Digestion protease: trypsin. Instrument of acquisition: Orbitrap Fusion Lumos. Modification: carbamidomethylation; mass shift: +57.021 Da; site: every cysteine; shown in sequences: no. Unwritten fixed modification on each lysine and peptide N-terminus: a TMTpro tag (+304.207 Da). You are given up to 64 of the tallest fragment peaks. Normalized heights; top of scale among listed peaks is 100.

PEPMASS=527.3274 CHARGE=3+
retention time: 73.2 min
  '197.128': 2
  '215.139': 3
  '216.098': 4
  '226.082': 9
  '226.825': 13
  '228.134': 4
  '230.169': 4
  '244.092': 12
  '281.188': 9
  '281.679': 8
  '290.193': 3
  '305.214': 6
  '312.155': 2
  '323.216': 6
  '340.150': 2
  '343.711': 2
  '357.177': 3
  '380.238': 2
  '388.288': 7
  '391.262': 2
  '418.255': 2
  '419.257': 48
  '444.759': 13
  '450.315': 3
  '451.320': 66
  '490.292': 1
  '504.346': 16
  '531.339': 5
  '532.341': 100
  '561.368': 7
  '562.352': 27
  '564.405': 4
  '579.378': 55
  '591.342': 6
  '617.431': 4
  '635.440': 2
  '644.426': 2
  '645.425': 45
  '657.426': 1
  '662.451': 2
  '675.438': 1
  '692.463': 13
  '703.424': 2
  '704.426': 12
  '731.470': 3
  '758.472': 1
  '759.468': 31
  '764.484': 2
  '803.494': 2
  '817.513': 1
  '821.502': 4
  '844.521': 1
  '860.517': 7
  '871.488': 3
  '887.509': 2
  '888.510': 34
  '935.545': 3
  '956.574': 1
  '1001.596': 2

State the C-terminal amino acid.
K, lysine.

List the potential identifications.
NILNELQK
Reliability: 99%
Could also be: none

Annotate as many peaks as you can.
NE-CO internal = 216.098, NE-H2O internal = 226.082, LN internal = 228.134, NE internal = 244.092, y2-NH3(2+) = 281.679, y2(2+) = 290.193, whole tag = 305.214, LNE internal = 357.177, a1 = 391.262, b1 = 419.257, y1 = 451.320, a2 = 504.346, b2 = 532.341, y2-H2O = 561.368, y2-NH3 = 562.352, y2 = 579.378, a3 = 617.431, b3 = 645.425, y3-NH3 = 675.438, y3 = 692.463, a4 = 731.470, b4 = 759.468, y4-H2O = 803.494, y4 = 821.502, a5 = 860.517, b5-NH3 = 871.488, b5 = 888.510, y5 = 935.545, b6 = 1001.596

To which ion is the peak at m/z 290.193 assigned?
Ion y2(2+) is the peak at m/z 290.193: the last 2 residues (QK), charge 2+.

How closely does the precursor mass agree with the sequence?
The m/z should be 527.3270 in theory, so the error is +0.8 ppm.